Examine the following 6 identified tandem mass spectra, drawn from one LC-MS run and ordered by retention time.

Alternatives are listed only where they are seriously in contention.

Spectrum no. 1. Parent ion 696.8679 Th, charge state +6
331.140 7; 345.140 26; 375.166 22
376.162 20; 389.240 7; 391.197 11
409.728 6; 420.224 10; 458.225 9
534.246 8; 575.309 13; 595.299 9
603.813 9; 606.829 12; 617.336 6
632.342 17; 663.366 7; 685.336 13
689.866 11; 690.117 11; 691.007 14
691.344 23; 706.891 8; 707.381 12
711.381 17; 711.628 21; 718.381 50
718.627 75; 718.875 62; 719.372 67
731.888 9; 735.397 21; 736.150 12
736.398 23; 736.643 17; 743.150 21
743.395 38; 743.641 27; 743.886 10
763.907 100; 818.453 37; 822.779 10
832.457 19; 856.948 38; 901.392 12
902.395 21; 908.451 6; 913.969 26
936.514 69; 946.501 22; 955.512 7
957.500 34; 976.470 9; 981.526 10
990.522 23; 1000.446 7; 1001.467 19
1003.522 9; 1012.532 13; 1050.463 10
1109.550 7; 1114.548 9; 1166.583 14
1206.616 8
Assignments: 389.240 (y3) | 632.342 (y5) | 719.372 (y6) | 832.457 (y7) | 946.501 (y8) | 1109.550 (y9) | 1206.616 (y10) | 603.813 (y10^2) | 957.500 (b27^3) | 990.522 (b28^3) | 595.299 (y10-NH3^2) | 685.336 (b6-NH3) | 331.140 (int. SGW) | 375.166 (int. PYN) | 391.197 (int. YNI)
Call: SPNFQKPKPPKPGQVAAHFTLGHYAGNVPYNISGWLEK via the M+1 peak, probability 85%
Theoretical neutral mass: 4174.1541 Da
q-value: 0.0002

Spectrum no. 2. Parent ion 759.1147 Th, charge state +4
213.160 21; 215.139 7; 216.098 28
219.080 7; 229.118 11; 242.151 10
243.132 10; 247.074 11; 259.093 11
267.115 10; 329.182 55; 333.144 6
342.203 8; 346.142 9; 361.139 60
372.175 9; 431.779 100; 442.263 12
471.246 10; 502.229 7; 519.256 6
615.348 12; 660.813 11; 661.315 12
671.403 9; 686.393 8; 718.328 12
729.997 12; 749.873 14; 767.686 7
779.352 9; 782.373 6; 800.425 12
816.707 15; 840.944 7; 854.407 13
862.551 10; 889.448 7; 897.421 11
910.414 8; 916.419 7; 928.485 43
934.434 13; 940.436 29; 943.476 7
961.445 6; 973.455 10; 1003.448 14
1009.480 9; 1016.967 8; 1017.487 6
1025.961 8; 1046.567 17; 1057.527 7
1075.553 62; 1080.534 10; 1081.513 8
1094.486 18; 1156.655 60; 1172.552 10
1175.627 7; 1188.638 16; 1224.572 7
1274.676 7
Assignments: 779.352 (y7) | 916.419 (y8) | 1003.448 (y9) | 502.229 (y9^2) | 660.813 (y12^2) | 718.328 (y13^2) | 782.373 (y14^2) | 961.445 (y17^2) | 1025.961 (y18^2) | 1094.486 (y19^2) | 729.997 (y19^3) | 767.686 (y20^3) | 1224.572 (y21^2) | 816.707 (y21^3) | 854.407 (y22^3) | 897.421 (y23^3) | 940.436 (y24^3) | 973.455 (y25^3) | 213.160 (b2) | 342.203 (b3) | 471.246 (b4) | 372.175 (int. EEI) | 661.315 (y12^2 iso1)
Call: LVEEIFIHEDQDKN[+0.9840]GFISHDEFSGPK via the M+2 peak, probability 90%
Theoretical neutral mass: 3030.4247 Da

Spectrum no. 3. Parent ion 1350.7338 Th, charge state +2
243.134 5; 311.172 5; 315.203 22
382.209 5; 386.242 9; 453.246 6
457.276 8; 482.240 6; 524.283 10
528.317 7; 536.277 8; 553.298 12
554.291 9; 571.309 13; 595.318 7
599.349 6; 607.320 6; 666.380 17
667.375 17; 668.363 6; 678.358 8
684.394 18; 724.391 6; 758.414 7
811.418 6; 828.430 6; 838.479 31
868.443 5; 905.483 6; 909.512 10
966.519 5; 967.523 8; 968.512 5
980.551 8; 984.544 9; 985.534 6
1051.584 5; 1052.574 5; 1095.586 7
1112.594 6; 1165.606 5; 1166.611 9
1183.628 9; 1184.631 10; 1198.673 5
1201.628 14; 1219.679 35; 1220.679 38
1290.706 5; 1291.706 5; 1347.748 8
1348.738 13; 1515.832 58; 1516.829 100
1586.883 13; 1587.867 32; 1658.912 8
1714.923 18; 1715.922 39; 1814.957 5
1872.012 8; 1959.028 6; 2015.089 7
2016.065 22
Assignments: 315.203 (y3) | 386.242 (y4) | 457.276 (y5) | 528.317 (y6) | 599.349 (y7) | 838.479 (y10) | 909.512 (y11) | 980.551 (y12) | 1051.584 (y13) | 1219.679 (y15) | 1290.706 (y16) | 1347.748 (y17) | 1515.832 (y19) | 758.414 (y19^2) | 1586.883 (y20) | 1714.923 (y22) | 2015.089 (y26) | 243.134 (b2) | 571.309 (b5) | 684.394 (b6) | 828.430 (b8) | 984.544 (b10) | 1112.594 (b12) | 1183.628 (b13) | 553.298 (b5-H2O) | 554.291 (b5-NH3) | 666.380 (b6-H2O) | 667.375 (b6-NH3) | 724.391 (b7-NH3) | 811.418 (b8-NH3) | 868.443 (b9-NH3) | 966.519 (b10-H2O) | 967.523 (b10-NH3) | 1095.586 (b12-NH3) | 1165.606 (b13-H2O) | 1166.611 (b13-NH3) | 311.172 (int. AAPA) | 382.209 (int. PAAAA) | 453.246 (int. PAAAAA) | 1184.631 (b13 iso1) | 1220.679 (y15 iso1) | 1291.706 (y16 iso1) | 1516.829 (y19 iso1) | 1715.922 (y22 iso1)
Call: ELITNIGSGVGAAPAGAPAAAAPAAAAAAPAK via the M+2 peak, probability 99%
Theoretical neutral mass: 2697.4450 Da
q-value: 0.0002

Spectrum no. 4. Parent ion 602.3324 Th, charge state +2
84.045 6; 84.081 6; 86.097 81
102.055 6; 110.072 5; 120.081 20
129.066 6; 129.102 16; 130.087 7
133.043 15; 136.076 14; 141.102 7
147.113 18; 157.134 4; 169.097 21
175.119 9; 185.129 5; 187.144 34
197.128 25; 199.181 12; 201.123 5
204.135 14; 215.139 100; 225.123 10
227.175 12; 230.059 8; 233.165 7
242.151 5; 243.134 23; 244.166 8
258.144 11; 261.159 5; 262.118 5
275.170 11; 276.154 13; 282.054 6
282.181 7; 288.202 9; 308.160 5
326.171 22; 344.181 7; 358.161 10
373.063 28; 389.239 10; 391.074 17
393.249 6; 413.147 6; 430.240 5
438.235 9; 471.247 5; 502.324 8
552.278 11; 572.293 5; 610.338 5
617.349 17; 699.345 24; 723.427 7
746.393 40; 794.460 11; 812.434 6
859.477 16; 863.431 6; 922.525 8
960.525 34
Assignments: 147.113 (y1) | 276.154 (y2) | 389.239 (y3) | 502.324 (y4) | 617.349 (y5) | 746.393 (y6) | 859.477 (y7) | 430.240 (y7^2) | 960.525 (y8) | 243.134 (b2) | 344.181 (b3) | 129.102 (y1-H2O) | 130.087 (y1-NH3) | 258.144 (y2-H2O) | 225.123 (b2-H2O) | 326.171 (b3-H2O) | 102.055 (a1) | 215.139 (a2) | 199.181 (int. LI-CO) | 227.175 (int. LI) | 358.161 (int. LED) | 471.247 (int. LEDL) | 84.045 (imm. E-H2O) | 84.081 (imm. K-NH3) | 86.097 (imm. L/I)
Call: EITLEDLIEK via the M+1 peak, probability 99%
Theoretical neutral mass: 1201.6442 Da
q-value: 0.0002

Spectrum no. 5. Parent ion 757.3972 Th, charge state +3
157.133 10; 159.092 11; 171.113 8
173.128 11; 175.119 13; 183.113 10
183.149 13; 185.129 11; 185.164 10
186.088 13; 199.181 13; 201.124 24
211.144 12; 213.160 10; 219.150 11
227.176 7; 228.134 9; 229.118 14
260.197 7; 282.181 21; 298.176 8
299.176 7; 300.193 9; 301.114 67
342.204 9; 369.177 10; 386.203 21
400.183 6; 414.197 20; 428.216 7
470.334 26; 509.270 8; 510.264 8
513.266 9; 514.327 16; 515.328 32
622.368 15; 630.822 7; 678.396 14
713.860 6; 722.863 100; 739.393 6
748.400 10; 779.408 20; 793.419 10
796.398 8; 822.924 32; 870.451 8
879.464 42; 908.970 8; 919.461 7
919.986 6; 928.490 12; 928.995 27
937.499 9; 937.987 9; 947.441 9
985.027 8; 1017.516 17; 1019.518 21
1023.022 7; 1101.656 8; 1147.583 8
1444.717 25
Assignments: 175.119 (y1) | 678.396 (y6) | 793.419 (y7) | 1017.516 (y9) | 630.822 (y12^2) | 1444.717 (y14) | 722.863 (y14^2) | 779.408 (y15^2) | 822.924 (y16^2) | 879.464 (y17^2) | 928.995 (y18^2) | 186.088 (b2) | 301.114 (b3) | 414.197 (b4) | 513.266 (b5) | 739.393 (b15^2) | 713.860 (y14-H2O^2) | 870.451 (y17-H2O^2) | 919.986 (y18-H2O^2) | 386.203 (a4) | 173.128 (int. IS-CO) | 183.113 (int. IS-H2O) | 183.149 (int. LP-CO) | 185.164 (int. IV-CO) | 201.124 (int. IS) | 211.144 (int. LP) | 213.160 (int. IV) | 229.118 (int. DI) | 282.181 (int. VIS-H2O) | 298.176 (int. SLP) | 300.193 (int. VIS) | 428.216 (int. PSSGV)
Call: ANDIVISLPSSGVHSN[+0.9840]GFSLVR, probability 90%
Theoretical neutral mass: 2269.1703 Da

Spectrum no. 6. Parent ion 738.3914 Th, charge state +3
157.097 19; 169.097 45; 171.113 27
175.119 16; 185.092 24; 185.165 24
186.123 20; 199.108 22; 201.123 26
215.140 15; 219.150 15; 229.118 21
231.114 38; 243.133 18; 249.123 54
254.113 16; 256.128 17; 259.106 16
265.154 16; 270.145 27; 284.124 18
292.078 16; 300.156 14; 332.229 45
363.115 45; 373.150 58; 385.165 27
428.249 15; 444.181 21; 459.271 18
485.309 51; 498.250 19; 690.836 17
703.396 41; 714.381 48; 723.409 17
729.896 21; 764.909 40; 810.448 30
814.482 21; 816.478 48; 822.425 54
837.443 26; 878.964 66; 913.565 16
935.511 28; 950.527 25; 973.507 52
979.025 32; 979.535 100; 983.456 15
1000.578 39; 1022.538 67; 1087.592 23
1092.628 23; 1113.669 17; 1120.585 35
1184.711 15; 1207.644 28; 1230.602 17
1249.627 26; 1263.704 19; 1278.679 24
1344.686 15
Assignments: 332.229 (y3) | 723.409 (y6) | 837.443 (y7) | 950.527 (y8) | 1087.592 (y9) | 1344.686 (y11) | 764.909 (y13^2) | 822.425 (y14^2) | 878.964 (y15^2) | 935.511 (y16^2) | 979.025 (y17^2) | 1022.538 (y18^2) | 714.381 (y19^3) | 169.097 (b2) | 256.128 (b3) | 300.156 (int. LDA) | 979.535 (y17^2 iso1)
Call: APSSLLDALEQHLNYLDGKK via the M+1 peak, probability 99%
Theoretical neutral mass: 2211.1535 Da
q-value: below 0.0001

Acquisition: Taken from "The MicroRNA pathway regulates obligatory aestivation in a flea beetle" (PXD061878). Sample origin: Psylliodes chrysocephalus. Sample conditions: material: whole body, adult females (pool of 4). Enzyme: trypsin. Fragmentation was carried out by HCD, with Q Exactive as the instrument.